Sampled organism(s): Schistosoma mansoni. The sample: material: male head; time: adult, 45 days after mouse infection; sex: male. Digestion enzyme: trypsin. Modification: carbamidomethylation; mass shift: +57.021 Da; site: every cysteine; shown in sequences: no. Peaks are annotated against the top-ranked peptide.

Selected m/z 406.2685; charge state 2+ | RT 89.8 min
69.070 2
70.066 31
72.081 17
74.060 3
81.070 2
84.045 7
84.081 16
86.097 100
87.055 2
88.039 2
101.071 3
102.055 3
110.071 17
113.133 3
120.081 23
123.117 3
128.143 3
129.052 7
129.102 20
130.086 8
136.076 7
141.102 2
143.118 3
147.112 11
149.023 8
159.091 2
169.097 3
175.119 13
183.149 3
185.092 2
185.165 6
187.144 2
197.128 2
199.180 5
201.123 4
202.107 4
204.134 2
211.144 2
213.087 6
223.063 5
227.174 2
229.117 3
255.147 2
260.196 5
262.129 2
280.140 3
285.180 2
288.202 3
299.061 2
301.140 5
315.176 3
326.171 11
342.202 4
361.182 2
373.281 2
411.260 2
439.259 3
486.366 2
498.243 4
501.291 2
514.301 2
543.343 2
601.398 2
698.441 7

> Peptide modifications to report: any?
None to report.

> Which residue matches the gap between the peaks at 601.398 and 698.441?
Measured gap 97.043 versus residue mass 97.053: a match to proline (P).

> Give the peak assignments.
y1 = 147.112, y2 = 260.196, y3 = 373.281, y4 = 486.366, y5 = 601.398, y6 = 698.441, b2 = 211.144, b3 = 326.171, b4 = 439.259, y1-18 = 129.102, y1-17 = 130.086, a2 = 183.149, a4 = 411.260, internal PD-28 = 185.092, internal IL-28 = 199.180, internal DI-28 = 201.123, internal PD = 213.087, internal IL = 227.174, internal DI = 229.117, internal DIL = 342.202, P immonium = 70.066, K-17 immonium = 84.081, L/I immonium = 86.097, D immonium = 88.039

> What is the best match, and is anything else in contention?
1. LPDILLK	firm, 98%

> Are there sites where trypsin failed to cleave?
Zero.